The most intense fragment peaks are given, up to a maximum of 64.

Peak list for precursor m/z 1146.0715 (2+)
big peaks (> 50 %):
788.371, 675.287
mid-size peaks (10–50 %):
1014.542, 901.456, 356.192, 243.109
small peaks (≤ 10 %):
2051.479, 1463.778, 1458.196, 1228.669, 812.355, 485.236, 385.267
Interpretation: (cam)-ANIENTESFTLLIIPEC(cam)NR - low
Peak labels: 675.287 [y5] | 788.371 [y6] | 901.456 [y7] | 1014.542 [y8] | 1228.669 [y10] | 243.109 [b2] | 356.192 [b3] | 485.236 [b4]

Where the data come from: The analysed material came from Mus musculus. Conditions of this sample: material: soleus muscle fiber sarcoplasm, laser-microdissected; extract: tryptic digest. The digestion used trypsin. The measurements were made on Q Exactive.